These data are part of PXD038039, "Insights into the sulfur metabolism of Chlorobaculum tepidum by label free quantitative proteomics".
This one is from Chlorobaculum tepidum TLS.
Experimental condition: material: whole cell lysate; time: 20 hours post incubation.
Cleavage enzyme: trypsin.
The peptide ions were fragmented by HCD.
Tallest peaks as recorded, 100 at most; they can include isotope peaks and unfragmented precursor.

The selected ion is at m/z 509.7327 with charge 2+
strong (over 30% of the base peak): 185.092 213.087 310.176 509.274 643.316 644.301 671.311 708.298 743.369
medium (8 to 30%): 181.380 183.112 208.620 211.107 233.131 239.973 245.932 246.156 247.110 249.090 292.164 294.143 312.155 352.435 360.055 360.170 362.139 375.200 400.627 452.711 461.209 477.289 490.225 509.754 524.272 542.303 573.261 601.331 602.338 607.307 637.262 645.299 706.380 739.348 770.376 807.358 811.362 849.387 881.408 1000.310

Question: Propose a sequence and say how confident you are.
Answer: M(ox)TVM(ox)VDYK [secure]

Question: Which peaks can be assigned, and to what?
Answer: b2-CH4SO 185.092; b2 249.090; y2-H2O 292.164; y2 310.176; y4 524.272; y5-CH4SO 607.307; y5 671.311; y6-CH4SO 706.380; y6 770.376